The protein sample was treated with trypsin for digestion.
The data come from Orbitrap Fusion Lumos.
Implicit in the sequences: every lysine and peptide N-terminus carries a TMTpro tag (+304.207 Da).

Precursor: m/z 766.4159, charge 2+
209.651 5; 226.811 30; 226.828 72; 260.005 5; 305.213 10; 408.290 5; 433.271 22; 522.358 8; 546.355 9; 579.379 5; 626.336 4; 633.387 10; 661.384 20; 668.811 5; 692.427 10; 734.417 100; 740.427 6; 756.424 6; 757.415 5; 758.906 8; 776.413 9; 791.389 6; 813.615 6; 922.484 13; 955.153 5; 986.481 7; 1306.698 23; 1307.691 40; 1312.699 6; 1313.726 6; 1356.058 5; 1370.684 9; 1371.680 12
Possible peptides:
1) QIN[+0.9840]DSM[+15.9949]AK, probability 0.99
Formula: C52[13C]14H112N12[15N]4O22S; Precursor error: -2.4 ppm; Share of listed intensity explained: 46%; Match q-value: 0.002; Residues the ladder does not order: S5-M6, A7-K8
Interpreted peaks: 734.417 p-CH4SO^2; 433.271 b(1); 661.384 b(3); 922.484 y(6)-CH4SO; 692.427 y(4)-CH4SO; 305.213 cleaved tag; 633.387 a(3); 546.355 b(2); 776.413 b(4); 522.358 y(2); 986.481 y(6); 756.424 y(4); 757.415 p-H2O^2